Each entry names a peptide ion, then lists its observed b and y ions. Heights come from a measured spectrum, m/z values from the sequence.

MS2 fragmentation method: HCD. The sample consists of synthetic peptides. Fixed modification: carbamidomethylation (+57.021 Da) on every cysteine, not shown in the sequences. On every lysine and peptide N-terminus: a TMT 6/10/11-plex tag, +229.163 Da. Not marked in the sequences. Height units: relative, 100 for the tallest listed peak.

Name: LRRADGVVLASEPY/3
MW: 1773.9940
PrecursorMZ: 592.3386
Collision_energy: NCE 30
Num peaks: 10
182.081 4 y1
279.134 87 y2
421.264 11 b5^2+
499.309 2 b7^2+
548.843 6 b8^2+
605.385 10 b9^2+
640.904 16 b10^2+
684.420 19 b11^2+
748.941 100 b12^2+
841.521 2 b5

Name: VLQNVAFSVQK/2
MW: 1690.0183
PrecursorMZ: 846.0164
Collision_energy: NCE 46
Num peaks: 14
329.239 100 b1
376.276 31 y1
442.323 45 b2
504.334 20 y2
570.381 37 b3
603.403 6 y3
684.424 40 b4
690.435 7 y4
783.493 12 b5
837.503 4 y5
854.530 8 b6
908.540 3 y6
1001.598 2 b7
1088.630 1 b8

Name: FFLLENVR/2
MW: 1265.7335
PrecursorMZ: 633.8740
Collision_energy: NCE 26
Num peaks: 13
175.119 67 y1
274.187 6 y2
377.239 54 b1
388.230 63 y3
524.307 30 b2
630.357 27 y5
637.391 41 b3
743.441 24 y6
750.475 43 b4
879.518 100 b5
890.509 72 y7
993.561 54 b6
1092.629 55 b7

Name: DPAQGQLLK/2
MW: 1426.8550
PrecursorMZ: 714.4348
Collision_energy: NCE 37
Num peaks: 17
345.197 100 b1
376.276 41 y1
442.250 5 b2
489.360 26 y2
513.287 14 b3
542.340 8 y8^2+
602.444 20 y3
641.346 15 b4
698.367 8 b5
730.502 6 y4
787.524 29 y5
826.426 21 b6
915.582 13 y6
939.510 17 b7
986.620 8 y7
1052.594 12 b8
1083.672 66 y8

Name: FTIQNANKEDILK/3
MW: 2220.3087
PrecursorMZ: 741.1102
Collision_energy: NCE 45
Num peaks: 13
376.276 84 y1
377.239 70 b1
478.286 100 b2
489.360 47 y2
591.370 33 b3
602.444 44 y3
717.471 18 y4
719.429 41 b4
810.443 19 b10^2+
833.472 24 b5
846.513 12 y5
904.509 14 b6
1018.552 16 b7